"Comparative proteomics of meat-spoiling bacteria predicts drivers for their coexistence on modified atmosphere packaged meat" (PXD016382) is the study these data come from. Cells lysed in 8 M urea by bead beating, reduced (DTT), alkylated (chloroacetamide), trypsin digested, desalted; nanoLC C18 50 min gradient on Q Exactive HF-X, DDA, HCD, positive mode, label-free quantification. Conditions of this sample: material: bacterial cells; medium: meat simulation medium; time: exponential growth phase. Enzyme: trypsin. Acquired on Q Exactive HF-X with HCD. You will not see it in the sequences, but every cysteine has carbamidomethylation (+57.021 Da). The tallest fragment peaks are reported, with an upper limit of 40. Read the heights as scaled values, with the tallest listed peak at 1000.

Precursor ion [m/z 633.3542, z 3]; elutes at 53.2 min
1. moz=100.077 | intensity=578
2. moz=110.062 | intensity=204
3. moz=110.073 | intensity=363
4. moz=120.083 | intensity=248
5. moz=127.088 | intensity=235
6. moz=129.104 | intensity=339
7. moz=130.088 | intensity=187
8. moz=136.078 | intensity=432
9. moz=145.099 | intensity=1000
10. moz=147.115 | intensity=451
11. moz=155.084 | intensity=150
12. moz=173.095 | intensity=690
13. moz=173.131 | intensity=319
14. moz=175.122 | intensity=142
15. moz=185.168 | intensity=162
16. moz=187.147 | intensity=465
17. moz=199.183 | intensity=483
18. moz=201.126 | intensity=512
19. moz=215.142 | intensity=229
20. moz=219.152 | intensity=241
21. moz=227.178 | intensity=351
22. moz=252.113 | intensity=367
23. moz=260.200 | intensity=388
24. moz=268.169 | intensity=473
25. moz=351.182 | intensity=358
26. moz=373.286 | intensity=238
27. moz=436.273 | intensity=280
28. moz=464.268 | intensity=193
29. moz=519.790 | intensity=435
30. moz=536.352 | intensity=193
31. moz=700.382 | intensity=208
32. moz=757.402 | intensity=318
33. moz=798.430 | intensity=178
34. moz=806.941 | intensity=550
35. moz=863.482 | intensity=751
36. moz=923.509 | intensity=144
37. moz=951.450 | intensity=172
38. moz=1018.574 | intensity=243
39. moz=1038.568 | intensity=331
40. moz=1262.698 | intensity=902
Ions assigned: a2 145.099, y10 1262.698, y14++ 863.482, b2 173.095, y13++ 806.941, int. LL-CO 199.183, b3-H2O 268.169, y3++ 187.147, y1 147.115, imm. Y 136.078, y2 260.200, int. NH 252.113, imm. H 110.073, int. VNH 351.182, int. LL 227.178, y1-H2O 129.104, y12++ 757.402, y3 373.286, int. TL 215.142, y11++ 700.382, int. LVNH 464.268, y4 536.352, y1-NH3 130.088, y13-NH3++ 798.430, b2-H2O 155.084, y7 923.509
Peptide candidates:
1) ATLVNHPELNCLYLLK 0.99
Mods: only the fixed ones; Elemental formula: C86H140N22O24S; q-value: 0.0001; Protein: Antibiotic biosynthesis monooxygenase (CKN69_08205, A0A2R7ZZA3); Protein positions: 96-111; Taxon: Carnobacterium divergens; Neutral mass: 1897.041 Da; Order taken from the database: A1-T2, P7-L9, N10-L12